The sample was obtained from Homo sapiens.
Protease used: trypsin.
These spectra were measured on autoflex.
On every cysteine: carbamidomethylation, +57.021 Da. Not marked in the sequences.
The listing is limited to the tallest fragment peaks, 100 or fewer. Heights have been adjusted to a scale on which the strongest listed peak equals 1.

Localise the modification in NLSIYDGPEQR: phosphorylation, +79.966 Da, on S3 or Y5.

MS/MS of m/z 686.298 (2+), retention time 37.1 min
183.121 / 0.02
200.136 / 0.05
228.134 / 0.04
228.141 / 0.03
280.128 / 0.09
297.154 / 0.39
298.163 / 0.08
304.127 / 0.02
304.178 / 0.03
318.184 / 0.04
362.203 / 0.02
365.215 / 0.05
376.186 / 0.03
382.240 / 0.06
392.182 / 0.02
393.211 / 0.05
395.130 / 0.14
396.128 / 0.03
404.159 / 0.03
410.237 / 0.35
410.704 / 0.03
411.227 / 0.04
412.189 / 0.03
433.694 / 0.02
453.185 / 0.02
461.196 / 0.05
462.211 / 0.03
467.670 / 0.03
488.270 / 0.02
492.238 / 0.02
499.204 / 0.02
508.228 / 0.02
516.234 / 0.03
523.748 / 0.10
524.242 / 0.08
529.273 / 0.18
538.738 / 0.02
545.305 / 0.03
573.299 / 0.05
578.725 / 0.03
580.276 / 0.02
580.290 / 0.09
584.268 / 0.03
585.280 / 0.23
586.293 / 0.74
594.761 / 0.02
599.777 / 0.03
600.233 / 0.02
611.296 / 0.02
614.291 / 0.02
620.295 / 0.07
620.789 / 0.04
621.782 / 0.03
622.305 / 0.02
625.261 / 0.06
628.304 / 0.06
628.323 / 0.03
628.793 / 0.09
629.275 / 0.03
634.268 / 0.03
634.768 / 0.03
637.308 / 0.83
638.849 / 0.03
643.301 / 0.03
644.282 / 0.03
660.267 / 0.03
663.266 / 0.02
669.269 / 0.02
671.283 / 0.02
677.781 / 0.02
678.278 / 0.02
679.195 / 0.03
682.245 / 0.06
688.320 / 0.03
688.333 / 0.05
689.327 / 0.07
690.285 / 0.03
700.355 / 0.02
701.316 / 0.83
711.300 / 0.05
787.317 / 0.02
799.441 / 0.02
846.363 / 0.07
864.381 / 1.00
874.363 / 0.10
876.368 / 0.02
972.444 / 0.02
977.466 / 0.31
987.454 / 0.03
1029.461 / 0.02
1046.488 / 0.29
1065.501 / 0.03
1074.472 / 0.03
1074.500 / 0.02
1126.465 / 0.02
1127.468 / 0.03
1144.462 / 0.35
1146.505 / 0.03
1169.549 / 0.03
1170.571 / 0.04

Take b3 at 395.130, y7 at 864.381 and y8 at 977.466: this evidence fits S3 and not Y5. The answer is S3, corresponding to NLS(+79.97)IYDGPEQR.

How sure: 99%
Ions assigned: 529.27 = y4; 586.29 = y5; 701.32 = y6; 864.38 = y7; 977.47 = y8; 1144.46 = y9; 629.28 = y10^2; 228.13 = b2; 395.13 = b3; 671.28 = b5; 846.36 = y7-H2O; 1046.49 = y9-H3PO4; 1126.47 = y9-H2O; 523.75 = y9-H3PO4^2; 580.29 = y10-H3PO4^2; 297.15 = b3-H3PO4; 410.24 = b4-H3PO4; 573.30 = b5-H3PO4; 688.33 = b6-H3PO4; 200.14 = a2; 637.31 = parent-H3PO4^2; 677.78 = parent-NH3^2; 392.18 = internal IYD; 678.28 = parent-NH3^2+i; 1127.47 = y9-H2O+i